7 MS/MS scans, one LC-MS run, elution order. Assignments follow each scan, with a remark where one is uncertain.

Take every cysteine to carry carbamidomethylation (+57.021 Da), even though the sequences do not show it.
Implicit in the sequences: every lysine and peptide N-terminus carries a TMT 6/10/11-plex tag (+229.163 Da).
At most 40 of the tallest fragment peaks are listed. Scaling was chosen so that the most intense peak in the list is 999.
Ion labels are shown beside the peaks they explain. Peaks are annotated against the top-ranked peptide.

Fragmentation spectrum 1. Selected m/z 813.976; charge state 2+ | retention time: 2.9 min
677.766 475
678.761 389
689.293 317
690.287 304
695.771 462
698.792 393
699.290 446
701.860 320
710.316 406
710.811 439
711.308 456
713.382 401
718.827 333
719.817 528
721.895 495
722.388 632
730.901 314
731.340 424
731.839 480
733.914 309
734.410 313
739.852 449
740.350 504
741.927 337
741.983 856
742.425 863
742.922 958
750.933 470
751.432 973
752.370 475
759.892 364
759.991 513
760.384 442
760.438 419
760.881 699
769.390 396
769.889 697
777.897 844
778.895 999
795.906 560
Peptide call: not identified

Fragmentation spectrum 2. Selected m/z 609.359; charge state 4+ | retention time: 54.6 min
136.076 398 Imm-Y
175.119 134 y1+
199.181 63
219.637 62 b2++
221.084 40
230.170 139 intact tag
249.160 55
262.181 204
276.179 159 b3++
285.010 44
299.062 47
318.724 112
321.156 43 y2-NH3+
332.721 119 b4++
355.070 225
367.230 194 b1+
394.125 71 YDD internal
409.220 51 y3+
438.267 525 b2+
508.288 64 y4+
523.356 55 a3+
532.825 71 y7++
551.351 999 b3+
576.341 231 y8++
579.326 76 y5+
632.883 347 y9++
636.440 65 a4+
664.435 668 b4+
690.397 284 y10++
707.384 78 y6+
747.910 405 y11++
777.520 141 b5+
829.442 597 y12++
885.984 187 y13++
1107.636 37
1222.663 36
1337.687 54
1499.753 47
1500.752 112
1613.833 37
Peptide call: HALIIYDDLSKQAVAYR
Est. probability: 0.99

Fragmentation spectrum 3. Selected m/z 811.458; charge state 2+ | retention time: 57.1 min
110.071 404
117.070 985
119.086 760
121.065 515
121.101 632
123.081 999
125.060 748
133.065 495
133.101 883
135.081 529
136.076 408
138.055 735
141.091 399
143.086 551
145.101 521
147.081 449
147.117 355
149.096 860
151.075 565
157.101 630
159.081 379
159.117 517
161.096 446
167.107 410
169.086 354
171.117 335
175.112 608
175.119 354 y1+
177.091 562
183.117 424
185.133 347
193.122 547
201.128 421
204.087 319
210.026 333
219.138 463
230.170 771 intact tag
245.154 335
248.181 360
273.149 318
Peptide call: AFAMTNQILVER
Est. probability: 0.60

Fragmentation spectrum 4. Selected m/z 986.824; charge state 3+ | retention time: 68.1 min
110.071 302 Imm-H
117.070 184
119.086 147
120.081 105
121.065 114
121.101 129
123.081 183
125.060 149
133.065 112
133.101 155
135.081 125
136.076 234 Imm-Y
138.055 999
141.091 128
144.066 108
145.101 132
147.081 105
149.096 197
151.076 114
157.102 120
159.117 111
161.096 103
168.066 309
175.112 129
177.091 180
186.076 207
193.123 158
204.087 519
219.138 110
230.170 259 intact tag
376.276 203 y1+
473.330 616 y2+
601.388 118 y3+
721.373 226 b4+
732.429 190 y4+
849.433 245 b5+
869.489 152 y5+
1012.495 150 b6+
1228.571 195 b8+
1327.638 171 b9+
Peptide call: NYVDQYSEVCVQMLMHMQPK
Est. probability: 0.99

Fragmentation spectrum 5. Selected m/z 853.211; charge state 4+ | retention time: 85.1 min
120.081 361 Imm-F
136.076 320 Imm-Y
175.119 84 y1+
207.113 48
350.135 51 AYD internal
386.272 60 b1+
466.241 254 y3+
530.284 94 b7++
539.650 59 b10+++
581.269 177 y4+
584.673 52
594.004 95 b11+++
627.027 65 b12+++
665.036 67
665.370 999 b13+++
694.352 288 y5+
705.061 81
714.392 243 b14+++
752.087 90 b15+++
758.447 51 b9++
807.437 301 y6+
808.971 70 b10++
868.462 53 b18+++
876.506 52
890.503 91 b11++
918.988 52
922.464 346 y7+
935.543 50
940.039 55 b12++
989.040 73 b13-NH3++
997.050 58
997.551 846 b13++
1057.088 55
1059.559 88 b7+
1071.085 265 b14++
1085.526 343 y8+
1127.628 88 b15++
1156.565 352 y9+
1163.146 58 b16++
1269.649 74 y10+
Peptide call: RPWFAGDKVTYVDFLAYDILDQYR
Est. probability: 0.99

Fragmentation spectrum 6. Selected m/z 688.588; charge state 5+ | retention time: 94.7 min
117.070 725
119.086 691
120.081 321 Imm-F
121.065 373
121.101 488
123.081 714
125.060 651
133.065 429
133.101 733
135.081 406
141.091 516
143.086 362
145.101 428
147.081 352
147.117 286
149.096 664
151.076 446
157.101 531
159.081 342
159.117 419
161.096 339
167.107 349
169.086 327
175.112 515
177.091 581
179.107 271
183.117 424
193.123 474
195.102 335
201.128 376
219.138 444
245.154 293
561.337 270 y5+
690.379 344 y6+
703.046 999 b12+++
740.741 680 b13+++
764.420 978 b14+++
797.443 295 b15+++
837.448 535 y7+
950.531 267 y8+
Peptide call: IKEDEDDKTVMDLAVVLFETATLR
Est. probability: 0.90

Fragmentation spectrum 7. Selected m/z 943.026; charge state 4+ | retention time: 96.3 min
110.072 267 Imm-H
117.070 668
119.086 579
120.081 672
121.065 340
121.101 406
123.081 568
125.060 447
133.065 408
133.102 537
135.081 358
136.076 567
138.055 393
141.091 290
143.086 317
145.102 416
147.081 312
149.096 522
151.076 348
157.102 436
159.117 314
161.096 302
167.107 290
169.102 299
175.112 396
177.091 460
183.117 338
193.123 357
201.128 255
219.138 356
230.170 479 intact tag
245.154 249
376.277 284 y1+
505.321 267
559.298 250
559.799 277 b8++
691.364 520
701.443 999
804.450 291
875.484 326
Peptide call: ISRMTQGDLVVSM(ox)DQLLTKPHLGTCHK
Est. probability: 0.40

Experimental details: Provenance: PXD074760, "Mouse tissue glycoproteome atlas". Source species: Mus musculus. Sample details: strain: C57BL/6N; material: small intestine; extract: glycopeptide enriched (ZIC-HILIC); sex: 5 male and 5 female mice plus pooled reference in one TMT set. The sample was digested using trypsin. MS instrument: Orbitrap Exploris 240 | fragmentation: HCD.